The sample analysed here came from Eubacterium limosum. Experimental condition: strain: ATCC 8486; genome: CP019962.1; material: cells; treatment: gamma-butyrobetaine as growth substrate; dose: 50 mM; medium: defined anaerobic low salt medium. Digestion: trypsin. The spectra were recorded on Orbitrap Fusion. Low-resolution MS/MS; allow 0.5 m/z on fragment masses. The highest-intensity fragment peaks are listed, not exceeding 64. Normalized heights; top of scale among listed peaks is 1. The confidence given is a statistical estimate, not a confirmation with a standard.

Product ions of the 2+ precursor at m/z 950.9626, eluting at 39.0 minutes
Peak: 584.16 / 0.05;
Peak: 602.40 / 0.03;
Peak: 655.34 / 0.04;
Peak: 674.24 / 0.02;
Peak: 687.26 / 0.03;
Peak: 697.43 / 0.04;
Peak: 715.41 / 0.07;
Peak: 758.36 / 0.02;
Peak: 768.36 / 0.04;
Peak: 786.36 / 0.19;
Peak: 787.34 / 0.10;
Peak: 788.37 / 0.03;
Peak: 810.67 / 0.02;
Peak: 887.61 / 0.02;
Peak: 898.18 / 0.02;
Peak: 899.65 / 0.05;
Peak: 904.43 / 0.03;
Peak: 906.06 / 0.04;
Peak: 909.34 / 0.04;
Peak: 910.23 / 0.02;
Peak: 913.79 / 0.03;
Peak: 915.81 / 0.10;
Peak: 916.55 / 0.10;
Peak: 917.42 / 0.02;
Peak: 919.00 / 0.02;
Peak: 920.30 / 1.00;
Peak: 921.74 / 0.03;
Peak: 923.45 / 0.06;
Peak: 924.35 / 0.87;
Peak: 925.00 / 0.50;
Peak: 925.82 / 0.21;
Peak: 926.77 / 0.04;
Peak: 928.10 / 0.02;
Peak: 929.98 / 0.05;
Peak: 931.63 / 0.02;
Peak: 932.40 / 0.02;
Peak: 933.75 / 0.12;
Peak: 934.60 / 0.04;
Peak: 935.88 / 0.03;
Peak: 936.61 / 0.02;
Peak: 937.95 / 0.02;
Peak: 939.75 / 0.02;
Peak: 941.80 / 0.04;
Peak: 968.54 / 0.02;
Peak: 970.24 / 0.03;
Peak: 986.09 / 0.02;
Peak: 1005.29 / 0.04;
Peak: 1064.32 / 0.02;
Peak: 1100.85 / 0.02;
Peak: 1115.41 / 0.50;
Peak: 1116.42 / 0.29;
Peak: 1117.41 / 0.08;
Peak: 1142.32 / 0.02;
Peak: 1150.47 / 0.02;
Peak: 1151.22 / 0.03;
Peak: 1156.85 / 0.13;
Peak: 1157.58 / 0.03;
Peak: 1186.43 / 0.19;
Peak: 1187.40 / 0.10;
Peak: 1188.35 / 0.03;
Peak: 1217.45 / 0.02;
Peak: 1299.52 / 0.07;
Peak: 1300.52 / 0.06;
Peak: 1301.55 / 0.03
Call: ELMDILAPGGGYAFGFDK
Assignment confidence: 90%
Modified residues: none | Formula: C88H129N19O26S | Monoisotopic mass: 1899.9077 Da | Error: +1.6 ppm | Explained intensity: 29% | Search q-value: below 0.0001
Fragment annotation: 904.43: y8 | 1115.41: y11 +PGG | 1186.43: y12 +A | 1299.52: y13 +L | 715.41: b6 | 786.36: b7 +A | 1217.45: b12 | 584.16: b5-H2O | 768.36: b7-H2O | 687.26: a6 | 758.36: a7 | 787.34: b7 isotope | 1116.42: y11 isotope | 1187.40: y12 isotope | 1300.52: y13 isotope